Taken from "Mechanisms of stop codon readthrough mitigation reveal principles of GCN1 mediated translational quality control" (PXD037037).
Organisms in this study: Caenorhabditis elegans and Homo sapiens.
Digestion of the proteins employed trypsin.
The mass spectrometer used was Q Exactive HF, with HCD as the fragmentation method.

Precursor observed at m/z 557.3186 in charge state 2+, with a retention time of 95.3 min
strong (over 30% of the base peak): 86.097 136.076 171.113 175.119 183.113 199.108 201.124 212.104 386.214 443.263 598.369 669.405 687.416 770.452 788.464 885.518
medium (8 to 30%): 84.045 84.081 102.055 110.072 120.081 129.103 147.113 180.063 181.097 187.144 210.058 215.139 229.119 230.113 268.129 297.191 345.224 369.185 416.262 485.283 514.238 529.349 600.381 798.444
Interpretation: EVPTSALAGLR
How sure: confident, 99%
Formula: C48H84N14O16 | Share of listed intensity explained: 65% | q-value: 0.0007 | Protein: Leucine-rich repeat-containing protein let-4 (sym-1, G5EFP4) | Protein positions: 122-132
Fragment matches:
| m/z | ion |
|---|---|
| 175.119 | y1 |
| 345.224 | y3 |
| 416.262 | y4 |
| 529.349 | y5 |
| 600.381 | y6 |
| 687.416 | y7 |
| 788.464 | y8 |
| 885.518 | y9 |
| 443.263 | y9++ |
| 229.119 | b2 |
| 669.405 | y7-H2O |
| 770.452 | y8-H2O |
| 102.055 | a1 |
| 201.124 | a2 |
| 171.113 | GL internal |
| 181.097 | PT-H2O internal |
| 199.108 | PT internal |
| 84.045 | imm E-H2O |
| 86.097 | imm L/I |
Probable second peptide in the scan: GATLTALVPNR (2+), giving b3 230.113, y3 386.214, y4 485.283, y5 598.369